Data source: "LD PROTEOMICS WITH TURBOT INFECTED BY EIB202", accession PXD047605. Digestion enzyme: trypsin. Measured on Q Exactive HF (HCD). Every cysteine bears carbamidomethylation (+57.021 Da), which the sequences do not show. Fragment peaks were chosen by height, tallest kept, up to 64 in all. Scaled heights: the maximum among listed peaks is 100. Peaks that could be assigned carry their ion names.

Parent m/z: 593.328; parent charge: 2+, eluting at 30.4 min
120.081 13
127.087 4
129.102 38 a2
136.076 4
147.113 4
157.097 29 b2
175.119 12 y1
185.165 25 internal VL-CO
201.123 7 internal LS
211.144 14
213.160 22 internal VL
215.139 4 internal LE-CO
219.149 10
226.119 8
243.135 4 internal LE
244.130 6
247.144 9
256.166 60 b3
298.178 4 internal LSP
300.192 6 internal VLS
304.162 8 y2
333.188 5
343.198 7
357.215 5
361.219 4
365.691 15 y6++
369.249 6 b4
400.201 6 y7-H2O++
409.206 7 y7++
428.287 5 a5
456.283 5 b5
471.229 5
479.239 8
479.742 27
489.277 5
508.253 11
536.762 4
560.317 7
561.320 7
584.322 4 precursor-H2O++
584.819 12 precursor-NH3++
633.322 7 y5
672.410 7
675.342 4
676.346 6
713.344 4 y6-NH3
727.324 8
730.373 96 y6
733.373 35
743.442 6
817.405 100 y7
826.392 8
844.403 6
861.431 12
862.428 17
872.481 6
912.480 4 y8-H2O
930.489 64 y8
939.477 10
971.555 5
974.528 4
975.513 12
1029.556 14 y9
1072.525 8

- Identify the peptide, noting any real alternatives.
  GVVLSPSLEER (confidence 0.99)